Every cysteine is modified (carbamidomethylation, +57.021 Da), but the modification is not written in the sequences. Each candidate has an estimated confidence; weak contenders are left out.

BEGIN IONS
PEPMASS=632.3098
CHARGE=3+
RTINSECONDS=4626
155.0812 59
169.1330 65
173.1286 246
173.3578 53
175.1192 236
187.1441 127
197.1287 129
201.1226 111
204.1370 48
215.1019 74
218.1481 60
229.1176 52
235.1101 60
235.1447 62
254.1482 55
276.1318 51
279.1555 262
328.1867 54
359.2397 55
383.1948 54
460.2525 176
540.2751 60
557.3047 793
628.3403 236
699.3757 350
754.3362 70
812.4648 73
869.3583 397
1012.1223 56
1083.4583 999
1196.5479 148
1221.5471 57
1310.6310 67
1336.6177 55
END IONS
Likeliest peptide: (pyro)-QIEREDDVDLAAPGVER
Certainty: firm
Next best: nothing close
Modifications: cyclisation to pyroglutamate on the N-terminus
Chemical formula: C79H127N23O31
Calculated mass: 1893.9068 Da
Intensity explained: 81%
Bonds covered: 8 of 16
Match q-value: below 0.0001
Protein: Multi-ubiquitin domain-containing protein (Rmet_3358, Q1LHZ6)
Position in protein: 113-129
Organism: Cupriavidus metallidurans
Observed mass: 1893.908 Da
Fragment assignments:
y1+ 175.1192
y4+ 460.2525
y5+ 557.3047
y5++ 279.1555
y6+ 628.3403
y7+ 699.3757
y8+ 812.4648
b6+ 754.3362
b7+ 869.3583
b9+ 1083.4583
b10+ 1196.5479
y5-NH3+ 540.2751
a2+ 197.1287
internal-PG 155.0812
internal-DL-CO 201.1226
internal-DV 215.1019
internal-DL 229.1176
internal-PGV 254.1482
internal-VDL 328.1867
internal-PGVE 383.1948

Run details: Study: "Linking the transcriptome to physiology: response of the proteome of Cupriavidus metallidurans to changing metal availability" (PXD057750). Organism: Cupriavidus metallidurans CH34. Digest: trypsin. These are HCD spectra acquired on Orbitrap Exploris 480.